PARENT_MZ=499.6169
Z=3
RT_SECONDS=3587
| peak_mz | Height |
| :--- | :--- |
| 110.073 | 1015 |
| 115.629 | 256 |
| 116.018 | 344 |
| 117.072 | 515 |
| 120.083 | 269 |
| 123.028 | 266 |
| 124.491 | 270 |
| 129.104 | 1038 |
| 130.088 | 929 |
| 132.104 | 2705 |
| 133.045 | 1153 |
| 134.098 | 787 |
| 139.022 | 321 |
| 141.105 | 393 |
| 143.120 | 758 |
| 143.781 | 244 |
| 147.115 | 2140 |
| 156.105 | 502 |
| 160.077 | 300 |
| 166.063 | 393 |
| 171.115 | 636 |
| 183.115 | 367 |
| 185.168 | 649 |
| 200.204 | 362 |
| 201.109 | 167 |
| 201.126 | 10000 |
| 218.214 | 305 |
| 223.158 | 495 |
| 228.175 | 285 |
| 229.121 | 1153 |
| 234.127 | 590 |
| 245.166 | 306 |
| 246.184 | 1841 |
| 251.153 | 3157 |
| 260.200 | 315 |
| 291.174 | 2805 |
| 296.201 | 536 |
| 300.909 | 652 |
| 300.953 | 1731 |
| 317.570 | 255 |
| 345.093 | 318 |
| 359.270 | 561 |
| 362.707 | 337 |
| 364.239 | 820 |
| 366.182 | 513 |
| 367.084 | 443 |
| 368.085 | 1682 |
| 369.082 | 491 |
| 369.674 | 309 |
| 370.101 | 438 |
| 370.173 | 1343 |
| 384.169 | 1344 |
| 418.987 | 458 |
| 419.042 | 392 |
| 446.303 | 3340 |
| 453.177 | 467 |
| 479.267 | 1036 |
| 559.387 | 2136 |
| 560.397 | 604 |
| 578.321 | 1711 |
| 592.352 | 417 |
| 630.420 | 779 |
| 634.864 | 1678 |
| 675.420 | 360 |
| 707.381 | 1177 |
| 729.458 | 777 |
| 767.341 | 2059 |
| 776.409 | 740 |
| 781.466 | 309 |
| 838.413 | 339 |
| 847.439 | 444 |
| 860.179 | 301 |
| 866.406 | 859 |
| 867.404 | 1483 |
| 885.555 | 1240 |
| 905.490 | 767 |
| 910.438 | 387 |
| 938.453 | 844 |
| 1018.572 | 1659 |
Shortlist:
- DILHLDC[+57.0215]ALSLVK [99%]
PTMs: carbamidomethylation on C7
Theoretical neutral mass: 1495.8069 Da
Precursor mass error: +14.7 ppm
Intensity explained: 55%
Cleavages seen: 11 of 12
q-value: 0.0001
Residues the ladder does not order: D1-I2
Peak labels:
imm(H)	110.073
y1-H2O	129.104
y1-NH3	130.088
imm(C(cam))	133.045
y1	147.115
a2	201.126
int LH-CO	223.158
y2-H2O	228.175
b2	229.121
y2	246.184
int LH	251.153
y3	359.270
int ILH	364.239
int HLD	366.182
y4	446.303
b4	479.267
y5	559.387
y10++	578.321
b5	592.352
y6	630.420
y11++	634.864
b6	707.381
b7	867.404
y8	905.490
b8	938.453
y9	1018.572

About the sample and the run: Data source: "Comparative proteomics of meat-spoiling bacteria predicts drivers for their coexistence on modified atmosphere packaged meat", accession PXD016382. Sample conditions: material: bacterial cells; medium: meat simulation medium; time: exponential growth phase. Protease used: trypsin. The instrument was Q Exactive HF-X, and the fragmentation method was HCD.